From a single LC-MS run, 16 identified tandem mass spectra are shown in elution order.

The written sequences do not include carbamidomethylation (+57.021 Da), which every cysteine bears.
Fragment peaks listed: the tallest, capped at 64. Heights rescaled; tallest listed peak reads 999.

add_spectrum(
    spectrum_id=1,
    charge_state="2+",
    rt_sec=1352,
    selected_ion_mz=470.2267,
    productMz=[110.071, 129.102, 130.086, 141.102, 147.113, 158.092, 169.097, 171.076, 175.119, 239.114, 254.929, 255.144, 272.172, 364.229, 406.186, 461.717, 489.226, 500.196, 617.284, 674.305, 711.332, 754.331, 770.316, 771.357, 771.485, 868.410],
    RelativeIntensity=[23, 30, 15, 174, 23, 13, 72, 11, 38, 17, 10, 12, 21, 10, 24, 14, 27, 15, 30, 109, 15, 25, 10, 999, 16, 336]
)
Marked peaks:
a2	141.102
y1-NH3	158.092
b2	169.097
y1	175.119
y2-NH3	255.144
y2	272.172
precursor-NH3(2+)	461.717
y4	489.226
PGQGC internal	500.196
y5	617.284
y6	674.305
y7-NH3	754.331
y7	771.357
y8	868.410
What it could be:
#1 APPGQGCPR, firm, 99%
PTMs: only the fixed ones | Molecular formula: C38H62N14O12S | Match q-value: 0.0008 | Order taken from the database: G6-C7

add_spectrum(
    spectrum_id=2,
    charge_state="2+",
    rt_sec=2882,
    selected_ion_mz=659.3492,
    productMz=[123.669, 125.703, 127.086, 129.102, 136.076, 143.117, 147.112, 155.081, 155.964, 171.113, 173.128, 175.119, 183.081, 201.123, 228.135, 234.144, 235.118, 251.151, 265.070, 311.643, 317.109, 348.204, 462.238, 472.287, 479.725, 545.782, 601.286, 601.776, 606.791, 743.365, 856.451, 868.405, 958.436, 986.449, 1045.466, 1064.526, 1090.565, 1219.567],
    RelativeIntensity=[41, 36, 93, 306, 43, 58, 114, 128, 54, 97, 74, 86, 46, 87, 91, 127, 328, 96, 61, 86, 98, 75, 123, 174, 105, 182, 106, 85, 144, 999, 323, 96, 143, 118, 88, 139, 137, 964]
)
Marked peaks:
y1	175.119
b2	228.135
PHL internal	348.204
b4	462.238
y10(2+)	545.782
y7	743.365
y8	856.451
y10	1090.565
What it could be:
#1 INPHLPAEEAAR, good, 90%
PTMs: none | Molecular formula: C57H92N18O18 | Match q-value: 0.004 | Order taken from the database: I1-N2, P3-H4, P6-A11

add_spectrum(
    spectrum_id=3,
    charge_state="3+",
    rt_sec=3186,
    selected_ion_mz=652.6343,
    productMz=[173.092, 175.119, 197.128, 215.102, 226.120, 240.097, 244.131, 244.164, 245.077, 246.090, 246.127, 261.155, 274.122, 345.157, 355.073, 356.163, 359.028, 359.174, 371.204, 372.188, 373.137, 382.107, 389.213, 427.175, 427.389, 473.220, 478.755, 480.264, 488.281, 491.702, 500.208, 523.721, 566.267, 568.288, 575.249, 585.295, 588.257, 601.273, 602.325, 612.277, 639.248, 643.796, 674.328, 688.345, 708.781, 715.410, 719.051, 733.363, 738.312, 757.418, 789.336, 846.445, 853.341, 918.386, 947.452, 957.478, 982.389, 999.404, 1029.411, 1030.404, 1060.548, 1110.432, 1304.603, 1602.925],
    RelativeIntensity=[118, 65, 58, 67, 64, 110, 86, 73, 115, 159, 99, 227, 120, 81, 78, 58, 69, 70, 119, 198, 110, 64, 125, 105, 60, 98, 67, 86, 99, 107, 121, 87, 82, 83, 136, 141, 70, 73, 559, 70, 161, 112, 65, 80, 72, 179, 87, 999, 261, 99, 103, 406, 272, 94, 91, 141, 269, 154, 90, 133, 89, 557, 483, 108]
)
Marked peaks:
VD internal	215.102
y2-NH3	244.131
DE internal	245.077
MN internal	246.090
y2	261.155
MNV internal	345.157
IMN internal	359.174
y3-H2O	371.204
y3-NH3	372.188
DEQ internal	373.137
b3	382.107
y3	389.213
b7(2+)	427.175
MNVQ internal	473.220
y4	488.281
b8(2+)	491.702
b5-CH4SO	575.249
y5-NH3	585.295
y10-NH3(2+)	601.273
y5	602.325
b10(2+)	612.277
b5	639.248
y6	733.363
b6	738.312
y7	846.445
b7	853.341
b8-CH4SO	918.386
y8-NH3	957.478
b8	982.389
b9	1110.432
What it could be:
#1 M(+15.99)SM(+15.99)KEVDEQIMNVQNK, firm, 99%
PTMs: oxidation on M1 and oxidation on M3 | Molecular formula: C78H134N22O30S3 | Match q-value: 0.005 | Order taken from the database: M1-M3, K4-E5, N15-K16

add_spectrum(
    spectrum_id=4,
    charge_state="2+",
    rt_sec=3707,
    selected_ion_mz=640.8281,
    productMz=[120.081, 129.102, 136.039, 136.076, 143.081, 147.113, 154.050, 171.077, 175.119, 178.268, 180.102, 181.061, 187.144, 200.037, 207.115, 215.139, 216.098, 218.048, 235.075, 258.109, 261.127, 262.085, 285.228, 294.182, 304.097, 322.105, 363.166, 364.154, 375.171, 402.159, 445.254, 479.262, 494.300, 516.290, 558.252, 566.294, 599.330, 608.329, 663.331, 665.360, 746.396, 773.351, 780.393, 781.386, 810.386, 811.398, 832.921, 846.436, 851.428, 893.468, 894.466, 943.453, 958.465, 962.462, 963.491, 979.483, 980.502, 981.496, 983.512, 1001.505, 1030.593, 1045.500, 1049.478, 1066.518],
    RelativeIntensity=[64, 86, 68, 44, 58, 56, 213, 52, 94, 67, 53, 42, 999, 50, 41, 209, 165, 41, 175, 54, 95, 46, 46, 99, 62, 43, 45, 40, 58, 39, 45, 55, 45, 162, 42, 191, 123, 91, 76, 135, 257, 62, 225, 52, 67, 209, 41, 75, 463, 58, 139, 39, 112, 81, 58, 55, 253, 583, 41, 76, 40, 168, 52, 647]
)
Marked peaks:
immonium F	120.081
y1-H2O	129.102
y1	147.113
a2	187.144
b2	215.139
SQ internal	216.098
y2	294.182
y4	479.262
y5	566.294
y6	665.360
y7	780.393
y8	851.428
y9-NH3	962.462
y9	979.483
y10	1066.518
What it could be:
#1 TISQADVSNAFK, firm, 99%
PTMs: none | Molecular formula: C55H89N15O20 | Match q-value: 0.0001 | Order taken from the database: T1-I2, N9-A10

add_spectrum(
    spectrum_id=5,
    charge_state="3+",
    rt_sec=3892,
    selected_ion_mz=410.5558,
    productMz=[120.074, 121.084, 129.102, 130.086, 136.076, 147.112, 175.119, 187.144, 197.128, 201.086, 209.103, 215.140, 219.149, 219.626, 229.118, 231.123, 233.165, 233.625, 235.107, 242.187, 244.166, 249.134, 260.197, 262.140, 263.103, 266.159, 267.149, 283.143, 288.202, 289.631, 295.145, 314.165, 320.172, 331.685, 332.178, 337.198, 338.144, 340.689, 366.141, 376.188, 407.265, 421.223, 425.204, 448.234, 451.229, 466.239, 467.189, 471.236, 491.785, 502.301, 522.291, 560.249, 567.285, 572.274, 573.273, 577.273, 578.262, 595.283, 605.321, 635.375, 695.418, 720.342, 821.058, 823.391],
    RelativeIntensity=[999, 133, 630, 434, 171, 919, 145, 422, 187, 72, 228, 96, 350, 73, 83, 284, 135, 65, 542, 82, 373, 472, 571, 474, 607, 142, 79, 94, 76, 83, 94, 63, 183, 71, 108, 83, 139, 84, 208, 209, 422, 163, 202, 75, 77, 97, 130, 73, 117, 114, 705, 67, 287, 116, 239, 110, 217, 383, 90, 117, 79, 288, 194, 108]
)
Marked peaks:
y1-H2O	129.102
y1-NH3	130.086
y1	147.112
b4(2+)	233.625
y2-H2O	242.187
b2-NH3	249.134
y2	260.197
b2	266.159
b5-NH3(2+)	289.631
b3-NH3	320.172
b3	337.198
HAE internal	338.144
IDF internal	376.188
y3	407.265
b4-H2O	448.234
b4	466.239
HAEE internal	467.189
y4	522.291
a5	567.285
b5-H2O	577.273
b5-NH3	578.262
b5	595.283
y5	635.375
b7	823.391
What it could be:
#1 KHAEEIDFLK, firm, 99%
PTMs: none | Molecular formula: C56H88N14O17 | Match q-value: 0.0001 | Order taken from the database: K1-H2

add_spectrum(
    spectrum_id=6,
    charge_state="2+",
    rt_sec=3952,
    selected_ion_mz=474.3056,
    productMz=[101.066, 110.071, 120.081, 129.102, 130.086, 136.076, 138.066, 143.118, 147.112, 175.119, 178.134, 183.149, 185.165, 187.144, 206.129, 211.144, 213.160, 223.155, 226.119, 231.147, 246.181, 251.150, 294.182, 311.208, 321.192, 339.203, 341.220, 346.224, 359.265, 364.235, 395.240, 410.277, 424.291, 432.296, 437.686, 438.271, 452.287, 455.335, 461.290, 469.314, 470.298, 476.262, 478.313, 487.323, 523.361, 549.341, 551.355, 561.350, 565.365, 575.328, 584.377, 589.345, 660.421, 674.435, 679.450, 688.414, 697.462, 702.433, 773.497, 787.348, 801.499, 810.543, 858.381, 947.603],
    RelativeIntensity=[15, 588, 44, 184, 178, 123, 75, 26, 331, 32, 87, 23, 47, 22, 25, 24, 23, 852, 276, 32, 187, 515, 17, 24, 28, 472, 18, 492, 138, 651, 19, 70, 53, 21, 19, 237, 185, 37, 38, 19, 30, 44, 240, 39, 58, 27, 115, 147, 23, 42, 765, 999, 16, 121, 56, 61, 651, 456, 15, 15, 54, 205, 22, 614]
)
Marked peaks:
immonium H	110.071
y1-H2O	129.102
y1-NH3	130.086
y1	147.112
IP-CO internal	183.149
LV-CO internal	185.165
IP internal	211.144
LV internal	213.160
a2	223.155
PQ internal	226.119
b4(2+)	231.147
y2	246.181
b2	251.150
IPQ internal	339.203
QLV internal	341.220
b3-H2O	346.224
y3	359.265
b3	364.235
PQLV internal	438.271
IIPQ internal	452.287
b4	461.290
y4-H2O	469.314
y4-NH3	470.298
y4	487.323
a5	561.350
y5	584.377
b5	589.345
a6	674.435
y6	697.462
b6	702.433
b7	801.499
y7	810.543
precursor	947.603
What it could be:
#1 HIIPQLVK, firm, 99%
PTMs: none | Molecular formula: C45H78N12O10 | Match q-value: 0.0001 | Order taken from the database: none

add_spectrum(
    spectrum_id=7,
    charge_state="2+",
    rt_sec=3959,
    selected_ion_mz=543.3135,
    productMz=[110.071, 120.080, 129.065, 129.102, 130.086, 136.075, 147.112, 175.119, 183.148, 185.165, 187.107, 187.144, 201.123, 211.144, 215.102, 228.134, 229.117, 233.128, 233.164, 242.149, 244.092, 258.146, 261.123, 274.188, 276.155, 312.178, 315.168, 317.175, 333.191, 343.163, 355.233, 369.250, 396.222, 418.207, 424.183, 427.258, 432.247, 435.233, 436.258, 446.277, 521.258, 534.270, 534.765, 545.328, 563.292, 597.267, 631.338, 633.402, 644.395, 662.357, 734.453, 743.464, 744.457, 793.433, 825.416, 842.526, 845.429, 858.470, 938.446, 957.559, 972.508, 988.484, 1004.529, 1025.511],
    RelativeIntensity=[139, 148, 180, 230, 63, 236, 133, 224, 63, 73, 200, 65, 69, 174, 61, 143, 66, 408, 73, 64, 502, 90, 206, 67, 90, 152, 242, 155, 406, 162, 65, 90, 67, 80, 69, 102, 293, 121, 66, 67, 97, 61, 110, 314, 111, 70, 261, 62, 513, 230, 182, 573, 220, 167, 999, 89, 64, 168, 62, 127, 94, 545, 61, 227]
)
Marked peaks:
b2	129.065
y1-H2O	129.102
y1-NH3	130.086
y1	147.112
b3	244.092
y2-H2O	258.146
y2	276.155
a4	315.168
b4	343.163
VVLG internal	369.250
y4	432.247
y5	545.328
y6	644.395
y7	743.464
y8	842.526
y9	957.559
What it could be:
#1 GADVVVLGVEK, firm, 99%
PTMs: none | Molecular formula: C48H84N12O16 | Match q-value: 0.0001 | Order taken from the database: G1-A2, G8-V9

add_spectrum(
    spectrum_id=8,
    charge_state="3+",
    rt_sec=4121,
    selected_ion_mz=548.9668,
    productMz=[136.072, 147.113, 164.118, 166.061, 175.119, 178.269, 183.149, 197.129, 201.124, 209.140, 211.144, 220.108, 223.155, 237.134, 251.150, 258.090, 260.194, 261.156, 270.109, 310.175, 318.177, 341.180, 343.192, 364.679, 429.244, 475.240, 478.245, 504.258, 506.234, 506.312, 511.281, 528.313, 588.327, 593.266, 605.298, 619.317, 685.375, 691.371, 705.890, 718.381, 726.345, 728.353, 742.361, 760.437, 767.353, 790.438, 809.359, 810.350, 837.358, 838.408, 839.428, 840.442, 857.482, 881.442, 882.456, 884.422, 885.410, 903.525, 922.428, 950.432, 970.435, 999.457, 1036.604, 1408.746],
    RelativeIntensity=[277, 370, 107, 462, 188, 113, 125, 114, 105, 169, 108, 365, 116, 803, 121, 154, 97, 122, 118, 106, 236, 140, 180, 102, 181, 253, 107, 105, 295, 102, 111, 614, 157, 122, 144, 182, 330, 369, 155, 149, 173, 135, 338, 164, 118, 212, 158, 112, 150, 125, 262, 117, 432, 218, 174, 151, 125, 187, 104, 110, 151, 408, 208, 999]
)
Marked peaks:
y1	147.113
a2	209.140
b2	237.134
y2	261.156
PDG internal	270.109
y3	318.177
b5	506.234
y5-NH3	511.281
y5	528.313
b6	605.298
PDGVHI internal	619.317
y6	691.371
b7	742.361
y7	790.438
y8	903.525
y13	1408.746
What it could be:
#1 VHPDGVHIVYPLGNK, firm, 99%
PTMs: none | Molecular formula: C76H117N21O20 | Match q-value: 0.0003 | Order taken from the database: V1-H2, P3-G5, P11-L12

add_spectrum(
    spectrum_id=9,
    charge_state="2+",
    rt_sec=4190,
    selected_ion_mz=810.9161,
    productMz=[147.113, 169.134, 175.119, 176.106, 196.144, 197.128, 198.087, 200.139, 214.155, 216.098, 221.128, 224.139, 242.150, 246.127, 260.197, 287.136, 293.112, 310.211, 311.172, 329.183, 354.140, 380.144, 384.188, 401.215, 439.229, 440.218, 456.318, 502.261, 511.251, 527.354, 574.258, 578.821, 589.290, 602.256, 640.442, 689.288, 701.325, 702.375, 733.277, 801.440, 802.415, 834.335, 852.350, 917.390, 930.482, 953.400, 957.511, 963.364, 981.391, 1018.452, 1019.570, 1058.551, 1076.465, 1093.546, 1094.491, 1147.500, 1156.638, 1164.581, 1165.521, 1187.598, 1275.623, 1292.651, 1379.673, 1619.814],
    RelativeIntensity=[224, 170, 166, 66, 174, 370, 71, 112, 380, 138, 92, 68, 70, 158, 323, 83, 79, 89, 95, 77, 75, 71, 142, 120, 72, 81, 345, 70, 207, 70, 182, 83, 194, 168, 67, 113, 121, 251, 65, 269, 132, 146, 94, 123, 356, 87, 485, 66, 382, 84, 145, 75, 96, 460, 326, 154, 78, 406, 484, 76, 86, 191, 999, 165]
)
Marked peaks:
y1	147.113
a2	221.128
y2	260.197
PVL internal	310.211
SEH internal	354.140
SYE internal	380.144
y4	456.318
y5	527.354
b10-H2O(2+)	574.258
y10(2+)	578.821
b5	602.256
y6	640.442
b6	689.288
b7-H2O	834.335
b7	852.350
a8	953.400
b8	981.391
y9	1019.570
b9-H2O	1076.465
b10-H2O	1147.500
y10	1156.638
b10	1165.521
What it could be:
#1 FTSEHSYELAPVLK, firm, 99%
PTMs: none | Molecular formula: C75H113N17O23 | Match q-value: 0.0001 | Order taken from the database: F1-E4, P11-V12

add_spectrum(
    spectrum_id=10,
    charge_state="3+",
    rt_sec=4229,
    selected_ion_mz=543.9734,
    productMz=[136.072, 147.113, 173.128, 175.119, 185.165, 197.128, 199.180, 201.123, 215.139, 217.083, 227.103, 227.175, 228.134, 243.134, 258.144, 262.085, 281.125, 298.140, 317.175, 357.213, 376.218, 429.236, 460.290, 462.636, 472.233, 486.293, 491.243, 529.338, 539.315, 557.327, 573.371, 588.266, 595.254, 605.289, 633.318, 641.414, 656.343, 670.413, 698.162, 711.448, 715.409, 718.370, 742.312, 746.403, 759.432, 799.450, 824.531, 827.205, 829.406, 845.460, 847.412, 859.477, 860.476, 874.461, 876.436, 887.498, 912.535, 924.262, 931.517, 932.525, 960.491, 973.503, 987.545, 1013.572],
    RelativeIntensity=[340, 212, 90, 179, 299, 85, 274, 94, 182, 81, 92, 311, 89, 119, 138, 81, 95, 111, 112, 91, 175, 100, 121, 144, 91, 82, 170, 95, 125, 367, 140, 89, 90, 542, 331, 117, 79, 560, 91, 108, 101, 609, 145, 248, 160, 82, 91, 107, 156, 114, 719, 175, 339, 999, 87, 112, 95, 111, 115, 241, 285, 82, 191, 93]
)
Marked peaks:
y1	147.113
y2-NH3	258.144
b3	357.213
y3	376.218
DTVI internal	429.236
y8-NH3(2+)	472.233
y4	491.243
b5-H2O	539.315
b5	557.327
y5-NH3	588.266
y5	605.289
b6	670.413
y6	718.370
y7-H2O	829.406
y7	847.412
b8	912.535
y8	960.491
What it could be:
#1 LKDTVILELNDTQK, firm, 99%
PTMs: none | Molecular formula: C71H124N18O25 | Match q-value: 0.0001 | Order taken from the database: L1-D3, T4-V5, T12-Q13

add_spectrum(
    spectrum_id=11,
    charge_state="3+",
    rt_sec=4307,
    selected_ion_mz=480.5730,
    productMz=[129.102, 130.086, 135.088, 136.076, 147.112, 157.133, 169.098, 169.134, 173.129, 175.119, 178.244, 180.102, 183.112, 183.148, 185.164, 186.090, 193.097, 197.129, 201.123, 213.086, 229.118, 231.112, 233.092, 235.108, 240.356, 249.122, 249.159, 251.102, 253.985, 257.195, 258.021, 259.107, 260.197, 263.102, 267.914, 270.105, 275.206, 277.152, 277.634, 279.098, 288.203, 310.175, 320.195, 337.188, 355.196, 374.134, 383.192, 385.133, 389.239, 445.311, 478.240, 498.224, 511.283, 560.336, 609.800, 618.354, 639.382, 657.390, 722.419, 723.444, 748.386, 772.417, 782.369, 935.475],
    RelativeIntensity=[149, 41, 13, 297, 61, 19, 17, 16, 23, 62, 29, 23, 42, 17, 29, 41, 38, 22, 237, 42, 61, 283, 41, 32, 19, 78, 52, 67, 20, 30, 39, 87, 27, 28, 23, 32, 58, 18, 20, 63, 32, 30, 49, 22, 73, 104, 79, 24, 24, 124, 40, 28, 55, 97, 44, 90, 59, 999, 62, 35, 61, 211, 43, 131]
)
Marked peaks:
y1-H2O	129.102
y1-NH3	130.086
immonium Y	136.076
y1	147.112
DL-CO internal	201.123
DP internal	213.086
DL internal	229.118
FD-CO internal	235.108
a2	249.122
LY-CO internal	249.159
YD-CO internal	251.102
y2-H2O	257.195
b2-H2O	259.107
FD internal	263.102
PDG internal	270.105
y2	275.206
LY internal	277.152
YD internal	279.098
y6-H2O(2+)	320.195
b3-H2O	374.134
PDGL internal	383.192
DPDG internal	385.133
y4	445.311
PDGLK internal	511.283
y5	560.336
y6-H2O	639.382
y6	657.390
y7	772.417
y8	935.475
What it could be:
#1 EFDLYDPDGLKK, firm, 99%
PTMs: none | Molecular formula: C66H98N14O22 | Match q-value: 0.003 | Order taken from the database: E1-L4, G9-L10

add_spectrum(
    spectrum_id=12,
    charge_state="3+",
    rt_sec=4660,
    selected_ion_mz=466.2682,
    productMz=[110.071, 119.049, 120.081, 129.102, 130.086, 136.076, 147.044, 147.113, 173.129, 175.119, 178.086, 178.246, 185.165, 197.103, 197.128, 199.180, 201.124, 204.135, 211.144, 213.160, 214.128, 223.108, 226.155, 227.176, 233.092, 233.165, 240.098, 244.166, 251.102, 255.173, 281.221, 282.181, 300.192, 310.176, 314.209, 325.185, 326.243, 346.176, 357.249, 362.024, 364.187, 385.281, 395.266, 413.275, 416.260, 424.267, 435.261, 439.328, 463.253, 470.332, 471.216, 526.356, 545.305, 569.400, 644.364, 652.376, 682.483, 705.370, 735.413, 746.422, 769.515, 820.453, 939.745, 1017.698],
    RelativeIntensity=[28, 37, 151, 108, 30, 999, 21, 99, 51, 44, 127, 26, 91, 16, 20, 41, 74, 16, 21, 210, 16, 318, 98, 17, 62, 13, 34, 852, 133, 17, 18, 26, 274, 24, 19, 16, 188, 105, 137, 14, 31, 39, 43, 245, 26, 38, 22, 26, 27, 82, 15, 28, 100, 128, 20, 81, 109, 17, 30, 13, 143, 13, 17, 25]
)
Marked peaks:
y1	175.119
b2-NH3	197.103
b2	214.128
y3	416.260
b4	424.267
y4	545.305
y5	644.364
b6	652.376
b7-H2O	735.413
What it could be:
#1 GRPLLDTVEQLR, good, 90%
PTMs: none | Molecular formula: C60H105N19O19 | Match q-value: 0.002 | Order taken from the database: G1-R2, P3-L4, L5-D6, Q10-L11
Probable co-eluting peptide: YSLVIIPK/2 at m/z 466.79, with y1 147.113, y2 244.166, b2 251.102, y3 357.249, b3 364.187, b4 463.253, y4 470.332, y5 569.400, y6 682.483, y7 769.515

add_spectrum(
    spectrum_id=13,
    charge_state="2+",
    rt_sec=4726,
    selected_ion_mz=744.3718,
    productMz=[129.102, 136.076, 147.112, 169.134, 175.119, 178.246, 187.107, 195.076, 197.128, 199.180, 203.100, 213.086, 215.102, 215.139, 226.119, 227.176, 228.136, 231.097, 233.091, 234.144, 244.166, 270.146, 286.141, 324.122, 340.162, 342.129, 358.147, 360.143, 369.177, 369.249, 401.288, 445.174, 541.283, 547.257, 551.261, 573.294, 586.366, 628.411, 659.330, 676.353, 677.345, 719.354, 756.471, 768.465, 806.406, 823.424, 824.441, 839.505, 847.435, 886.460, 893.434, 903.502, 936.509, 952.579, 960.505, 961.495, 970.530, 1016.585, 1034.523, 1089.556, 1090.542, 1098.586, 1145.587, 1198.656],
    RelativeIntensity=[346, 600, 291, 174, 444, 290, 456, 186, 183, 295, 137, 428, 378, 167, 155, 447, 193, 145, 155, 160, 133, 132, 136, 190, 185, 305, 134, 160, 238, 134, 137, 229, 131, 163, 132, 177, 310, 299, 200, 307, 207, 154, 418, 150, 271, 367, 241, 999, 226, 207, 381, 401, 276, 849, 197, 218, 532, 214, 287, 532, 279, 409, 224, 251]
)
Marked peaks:
y1-H2O	129.102
immonium Y	136.076
y1	147.112
a2	203.100
b2-H2O	213.086
b2	231.097
y2	234.144
y7-NH3	659.330
y7	676.353
y8-NH3	806.406
y8	823.424
y9	936.509
What it could be:
#1 ETYSAIFGNSLASK, good, 90%
PTMs: none | Molecular formula: C66H102N16O23 | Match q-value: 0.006 | Order taken from the database: E1-T2, Y3-A5, G8-A12
Probable co-eluting peptide: ETELIM(+15.99)QQVLLR/2 at m/z 744.91, with y1 175.119, y5 628.411, y6 756.471, y7 903.502, y8 1016.585

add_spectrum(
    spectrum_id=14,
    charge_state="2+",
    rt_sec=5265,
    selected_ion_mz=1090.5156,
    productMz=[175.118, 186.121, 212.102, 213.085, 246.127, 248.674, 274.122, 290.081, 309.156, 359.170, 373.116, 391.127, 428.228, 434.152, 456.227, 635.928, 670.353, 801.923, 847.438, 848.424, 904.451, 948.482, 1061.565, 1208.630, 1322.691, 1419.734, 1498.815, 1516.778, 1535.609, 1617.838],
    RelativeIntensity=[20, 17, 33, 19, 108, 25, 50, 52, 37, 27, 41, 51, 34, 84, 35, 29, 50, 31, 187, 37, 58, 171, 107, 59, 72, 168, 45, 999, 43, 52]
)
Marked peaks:
y1	175.118
PN internal	212.102
a2	246.127
b2	274.122
CE internal	290.081
PPN internal	309.156
PNF internal	359.170
CET-H2O internal	373.116
CET internal	391.127
b3	434.152
PPNFIT internal	670.353
y7	847.438
y8	948.482
y9	1061.565
y10	1208.630
y11	1322.691
y12	1419.734
y13	1516.778
y14	1617.838
What it could be:
#1 CLCETPPNFITPTQFAQR, firm, 99%
PTMs: only the fixed ones | Molecular formula: C95H146N26O29S2 | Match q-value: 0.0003 | Order taken from the database: C1-L2, P12-Q17

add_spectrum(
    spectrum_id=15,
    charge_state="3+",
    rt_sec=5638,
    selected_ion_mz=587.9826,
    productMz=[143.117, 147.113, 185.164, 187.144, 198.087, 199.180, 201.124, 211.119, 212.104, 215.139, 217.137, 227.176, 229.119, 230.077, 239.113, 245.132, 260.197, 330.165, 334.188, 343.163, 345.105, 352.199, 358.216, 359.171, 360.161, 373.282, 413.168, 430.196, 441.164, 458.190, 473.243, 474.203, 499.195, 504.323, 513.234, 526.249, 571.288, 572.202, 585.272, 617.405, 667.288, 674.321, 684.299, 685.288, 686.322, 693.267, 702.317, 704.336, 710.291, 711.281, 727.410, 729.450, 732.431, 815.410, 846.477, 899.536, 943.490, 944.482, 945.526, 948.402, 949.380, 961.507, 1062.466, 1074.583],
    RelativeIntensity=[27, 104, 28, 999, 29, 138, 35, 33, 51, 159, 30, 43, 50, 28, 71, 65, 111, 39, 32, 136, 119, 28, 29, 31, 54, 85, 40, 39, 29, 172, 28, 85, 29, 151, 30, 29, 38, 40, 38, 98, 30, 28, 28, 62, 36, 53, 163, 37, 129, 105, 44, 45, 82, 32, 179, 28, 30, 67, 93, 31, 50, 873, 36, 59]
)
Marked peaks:
y1	147.113
b2-CH4SO	212.104
y2	260.197
b5-H2O	585.272
b6-H2O	686.322
y6	729.450
y8	945.526
What it could be:
#1 QM(+15.99)VIDTLSEQIEVLK, good, 90%
PTMs: oxidation on M2 | Molecular formula: C76H132N18O27S | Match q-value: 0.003 | Order taken from the database: Q1-L7, S8-E9, Q10-V13

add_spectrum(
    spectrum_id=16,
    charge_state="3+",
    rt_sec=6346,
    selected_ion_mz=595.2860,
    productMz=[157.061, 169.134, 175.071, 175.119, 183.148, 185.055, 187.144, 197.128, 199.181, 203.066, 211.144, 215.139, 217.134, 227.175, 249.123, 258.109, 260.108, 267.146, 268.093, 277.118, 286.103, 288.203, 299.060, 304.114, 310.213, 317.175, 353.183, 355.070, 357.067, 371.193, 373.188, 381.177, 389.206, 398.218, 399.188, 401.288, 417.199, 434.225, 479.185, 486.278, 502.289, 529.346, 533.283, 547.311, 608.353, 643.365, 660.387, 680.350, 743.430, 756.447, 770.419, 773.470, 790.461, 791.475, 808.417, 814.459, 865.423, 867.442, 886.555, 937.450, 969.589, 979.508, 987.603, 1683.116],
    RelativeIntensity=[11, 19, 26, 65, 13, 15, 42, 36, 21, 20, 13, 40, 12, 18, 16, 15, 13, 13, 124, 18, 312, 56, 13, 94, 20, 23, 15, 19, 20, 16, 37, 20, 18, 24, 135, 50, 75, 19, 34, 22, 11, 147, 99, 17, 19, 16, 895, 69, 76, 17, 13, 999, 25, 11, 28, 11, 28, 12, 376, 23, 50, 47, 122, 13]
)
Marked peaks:
y1	175.119
a2	249.123
y4(2+)	267.146
b2	277.118
y4	533.283
y5	680.350
y6	808.417
y7	937.450
What it could be:
#1 FELSSPWEQFPNFR, good, 90%
PTMs: none | Molecular formula: C85H114N20O23 | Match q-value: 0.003 | Order taken from the database: F1-E2, L3-W7, P11-F13

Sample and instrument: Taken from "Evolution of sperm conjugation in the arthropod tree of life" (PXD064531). Recorded for this sample: organism: Cuerna striata; material: spermatostyles (pooled from several males); extract: SDS-PAGE gel slice, in-gel tryptic digest; fraction: gel slice 3. The digesting enzyme was trypsin. The mass spectrometer was Orbitrap Fusion Lumos.